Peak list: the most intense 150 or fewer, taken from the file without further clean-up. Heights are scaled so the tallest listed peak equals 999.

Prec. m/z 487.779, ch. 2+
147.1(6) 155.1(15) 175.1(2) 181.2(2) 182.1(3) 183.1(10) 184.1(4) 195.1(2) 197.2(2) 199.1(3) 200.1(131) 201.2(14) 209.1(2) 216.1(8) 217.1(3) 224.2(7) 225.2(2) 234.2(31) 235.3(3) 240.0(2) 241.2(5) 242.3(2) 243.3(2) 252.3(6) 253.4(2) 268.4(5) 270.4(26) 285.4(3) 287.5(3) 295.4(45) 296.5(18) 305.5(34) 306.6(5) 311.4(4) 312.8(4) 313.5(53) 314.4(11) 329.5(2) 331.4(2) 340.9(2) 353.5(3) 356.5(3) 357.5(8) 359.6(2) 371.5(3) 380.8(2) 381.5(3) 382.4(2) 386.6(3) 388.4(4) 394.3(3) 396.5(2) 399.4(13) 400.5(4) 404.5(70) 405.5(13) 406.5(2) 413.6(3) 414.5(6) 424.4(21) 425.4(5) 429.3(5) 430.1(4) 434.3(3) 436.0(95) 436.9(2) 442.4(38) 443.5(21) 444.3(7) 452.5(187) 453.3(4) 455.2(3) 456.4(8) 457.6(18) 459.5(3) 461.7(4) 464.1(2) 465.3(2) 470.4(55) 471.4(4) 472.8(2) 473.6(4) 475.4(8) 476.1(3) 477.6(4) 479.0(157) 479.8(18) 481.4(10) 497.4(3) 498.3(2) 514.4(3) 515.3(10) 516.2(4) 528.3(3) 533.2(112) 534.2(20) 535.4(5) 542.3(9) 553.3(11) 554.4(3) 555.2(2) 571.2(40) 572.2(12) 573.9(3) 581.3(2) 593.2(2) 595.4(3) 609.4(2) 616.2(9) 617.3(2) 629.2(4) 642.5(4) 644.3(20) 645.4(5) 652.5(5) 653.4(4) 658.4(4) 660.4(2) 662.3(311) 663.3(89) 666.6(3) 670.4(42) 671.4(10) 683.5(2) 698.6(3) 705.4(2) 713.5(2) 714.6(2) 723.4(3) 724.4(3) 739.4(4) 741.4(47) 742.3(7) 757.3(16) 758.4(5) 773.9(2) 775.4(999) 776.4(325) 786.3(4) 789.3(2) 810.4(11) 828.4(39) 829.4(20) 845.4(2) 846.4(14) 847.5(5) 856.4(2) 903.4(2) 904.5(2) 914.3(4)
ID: AKLEEVASK (confident, 99%)
Modifications: none | Formula: C42H75N11O15 | Bond coverage: 8 of 8 | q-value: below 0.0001 | Residues the ladder does not order: none
What each peak is: 775.4 y7, 776.4 y7 isotope, 662.3 y6, 452.5 y8++, 479.0 p-H2O++, 200.1 b2, 533.2 y5, 663.3 y6 isotope, 741.4 b7, 670.4 b6, 571.2 b5, 828.4 b8, 442.4 b4, 234.2 y2, 534.2 y5 isotope, 829.4 b8 isotope, 644.3 y6-H2O, 572.2 b5 isotope, 671.4 b6 isotope, 742.3 b7 isotope, 645.4 y6-H2O isotope

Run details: Sample from Bemisia tabaci. Sample details: material: whole adult insects; medium: cotton seedlings. The digestion used trypsin. Instrument: LTQ Orbitrap Velos. The fragment scans are low resolution (about ±0.5 m/z).